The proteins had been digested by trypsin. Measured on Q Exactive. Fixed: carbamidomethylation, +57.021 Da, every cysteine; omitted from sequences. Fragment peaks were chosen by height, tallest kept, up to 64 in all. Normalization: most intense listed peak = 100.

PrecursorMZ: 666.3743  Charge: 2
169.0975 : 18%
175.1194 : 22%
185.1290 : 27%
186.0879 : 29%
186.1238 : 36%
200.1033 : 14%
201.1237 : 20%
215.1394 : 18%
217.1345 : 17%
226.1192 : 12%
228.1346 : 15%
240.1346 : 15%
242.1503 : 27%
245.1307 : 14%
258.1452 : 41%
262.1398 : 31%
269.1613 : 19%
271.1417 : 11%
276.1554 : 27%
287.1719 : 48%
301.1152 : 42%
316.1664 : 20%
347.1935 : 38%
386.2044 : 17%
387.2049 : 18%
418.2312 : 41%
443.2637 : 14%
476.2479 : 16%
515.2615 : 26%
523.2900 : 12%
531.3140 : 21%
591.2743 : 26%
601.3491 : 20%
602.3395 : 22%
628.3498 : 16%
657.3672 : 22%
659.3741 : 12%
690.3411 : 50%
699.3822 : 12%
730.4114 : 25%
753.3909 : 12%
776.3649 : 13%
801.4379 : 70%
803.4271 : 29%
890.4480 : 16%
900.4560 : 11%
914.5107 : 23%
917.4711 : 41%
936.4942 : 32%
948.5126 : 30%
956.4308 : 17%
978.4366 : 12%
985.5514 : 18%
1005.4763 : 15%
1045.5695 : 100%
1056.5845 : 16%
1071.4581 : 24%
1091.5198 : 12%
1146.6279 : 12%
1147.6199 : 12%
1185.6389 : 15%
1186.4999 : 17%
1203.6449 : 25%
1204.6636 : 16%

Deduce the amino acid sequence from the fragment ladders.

Precursor: m/z 666.3743; charge: 2+; neutral mass: 1330.734 Da.

The y series is read from the C-terminus and starts from water plus a proton (19.018):
y2 276.1554: +257.1376 = a gap that could be E + K, or R + T
y3 347.1935: +71.0381 = A
y4 418.2312: +71.0377 = A
y5 531.3140: +113.0828 = L/I
y6 659.3741: +128.0601 = Q
y7 730.4114: +71.0373 = A
y9 948.5126: +218.1012 = a gap that could be A + F
y10 1045.5695: +97.0569 = P
y11 1146.6279: +101.0584 = T
y12 1203.6449: +57.0170 = G
Delta mass, final y ion to intact peptide (MH+): 128.10 = K

The b ions, taken from the N-terminus, build up from a proton (1.007):
b2 186.1238: +185.1165 = a gap that could be G + K
b3 287.1719: +101.0481 = T
b ion 602.3395: +315.1676 = an unassigned stretch
b ion 801.4379: +199.0984 = a gap that could be A + Q
b ion 914.5107: +113.0728 = L/I
b ion 985.5514: +71.0407 = A
b ion 1056.5845: +71.0331 = A
b ion 1185.6389: +129.0544 = E
Step from the last b ion to MH+ less water: 128.09 = K

That gives KGTP[gap 218.1012]AQLAAEK; these steps do not settle the rest. Each L may be isoleucine.

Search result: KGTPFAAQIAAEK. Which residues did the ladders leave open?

Gap 218.1012 -> FA (218.106)
Its calculated mass is 1330.725 Da, and the precursor gives 1330.734.

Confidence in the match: 99%
Peak annotations: 276.16 -> y2, 347.19 -> y3, 418.23 -> y4, 531.31 -> y5, 659.37 -> y6, 730.41 -> y7, 948.51 -> y9, 1045.57 -> y10, 523.29 -> y10^2+, 1146.63 -> y11, 1203.64 -> y12, 186.12 -> b2, 287.17 -> b3, 602.34 -> b6, 801.44 -> b8, 914.51 -> b9, 985.55 -> b10, 1056.58 -> b11, 1185.64 -> b12, 258.15 -> y2-H2O, 169.10 -> b2-NH3, 269.16 -> b3-H2O, 657.37 -> precursor-H2O^2+, 185.13 -> int(IA), 200.10 -> int(AQ), 217.13 -> int(PF-CO), 242.15 -> int(QI), 245.13 -> int(PF), 271.14 -> int(AAQ), 316.17 -> int(PFA), 387.20 -> int(PFAA), 515.26 -> int(PFAAQ), 628.35 -> int(PFAAQI)